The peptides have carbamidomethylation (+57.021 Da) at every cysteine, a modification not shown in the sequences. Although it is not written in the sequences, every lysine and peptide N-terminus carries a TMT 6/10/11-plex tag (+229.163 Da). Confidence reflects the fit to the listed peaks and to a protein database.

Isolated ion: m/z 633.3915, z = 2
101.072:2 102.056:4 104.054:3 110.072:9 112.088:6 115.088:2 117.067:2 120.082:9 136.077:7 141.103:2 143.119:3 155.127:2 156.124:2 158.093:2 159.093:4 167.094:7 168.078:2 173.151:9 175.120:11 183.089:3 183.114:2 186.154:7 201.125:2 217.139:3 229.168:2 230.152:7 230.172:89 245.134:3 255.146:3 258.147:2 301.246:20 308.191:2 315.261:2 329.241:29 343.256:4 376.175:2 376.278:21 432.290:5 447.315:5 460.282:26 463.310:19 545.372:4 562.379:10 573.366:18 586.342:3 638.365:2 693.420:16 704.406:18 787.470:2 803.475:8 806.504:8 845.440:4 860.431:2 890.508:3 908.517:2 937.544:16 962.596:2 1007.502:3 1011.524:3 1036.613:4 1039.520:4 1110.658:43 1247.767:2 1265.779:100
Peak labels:
376.278  y(1) +K
463.310  y(2) +S
562.379  y(3) +V
693.420  y(4) +M
806.504  y(5) +I
937.544  y(6) +M
329.241  b(1) +V
460.282  b(2) +M
573.366  b(3) +I
704.406  b(4) +M
803.475  b(5) +V
890.508  b(6) +S
301.246  a(1)
432.290  a(2)
545.372  a(3)
1265.779  p
376.175  int. MIM
104.054  imm. M
230.172  intact tag
Proposed sequence: VMIMVSK (prob. 90%) / VMLMVSK (prob. 10%)
I/L variants: identical fragment masses.
Modifications: only the fixed ones
Monoisotopic mass: 1264.7653 Da
Backbone bonds with an ion: 6 of 6
Precursor neutral mass: 1264.768 Da

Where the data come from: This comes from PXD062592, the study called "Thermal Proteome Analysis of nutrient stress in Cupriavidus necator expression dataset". The sample was obtained from Cupriavidus necator H16. Sample conditions: strain: H16; material: cells. The digestion used trypsin. Tandem mass spectra were obtained on Q Exactive. Fragment m/z values are singly charged equivalents where a charge could be assigned, and as recorded otherwise.